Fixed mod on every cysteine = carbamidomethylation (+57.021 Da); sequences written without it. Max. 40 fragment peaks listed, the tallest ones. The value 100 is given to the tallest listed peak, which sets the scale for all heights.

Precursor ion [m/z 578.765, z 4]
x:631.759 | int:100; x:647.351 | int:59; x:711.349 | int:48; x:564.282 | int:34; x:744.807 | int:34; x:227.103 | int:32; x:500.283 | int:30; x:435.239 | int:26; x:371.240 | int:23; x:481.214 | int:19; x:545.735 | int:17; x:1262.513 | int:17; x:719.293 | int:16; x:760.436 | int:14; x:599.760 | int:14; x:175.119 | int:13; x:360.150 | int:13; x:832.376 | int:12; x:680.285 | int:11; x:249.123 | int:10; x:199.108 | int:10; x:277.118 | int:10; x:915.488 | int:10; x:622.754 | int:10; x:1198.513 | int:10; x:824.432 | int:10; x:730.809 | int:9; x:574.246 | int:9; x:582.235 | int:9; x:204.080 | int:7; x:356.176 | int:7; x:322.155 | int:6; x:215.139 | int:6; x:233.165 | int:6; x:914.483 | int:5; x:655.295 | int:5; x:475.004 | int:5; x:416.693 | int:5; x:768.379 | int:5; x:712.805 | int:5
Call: M[+15.9949]RYDHIEEGDPEIFELM[+15.9949]R
ID confidence: confident
Alternative assignments: none found
Formula: C99H150N26O34S2
Source protein: Serine hydroxymethyltransferase (glyA, B5Y8G6)
Residues: 1-18
Neutral mass: 2311.031 Da
Peak labels:
y1+ 175.119
y2+ 322.155
y3+ 435.239
y4+ 564.282
y5+ 711.349
y5++ 356.176
y6+ 824.432
b4+ 582.235
b5+ 719.293
b5++ 360.150
b6+ 832.376
b6++ 416.693
b7++ 481.214
b8++ 545.735
b9++ 574.246
b10+ 1262.513
b10++ 631.759
b11++ 680.285
b12++ 744.807
y3-CH4SO+ 371.240
y4-CH4SO+ 500.283
y5-CH4SO+ 647.351
y6-CH4SO+ 760.436
b5-CH4SO+ 655.295
b6-CH4SO+ 768.379
b10-CH4SO+ 1198.513
b10-H2O++ 622.754
internal PE-CO 199.108
internal PE 227.103
internal FE-CO 249.123
internal FE 277.118

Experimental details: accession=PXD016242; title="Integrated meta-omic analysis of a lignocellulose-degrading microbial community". Proteins were subjected to digestion with trypsin. Instrument: Q Exactive (fragmentation by HCD).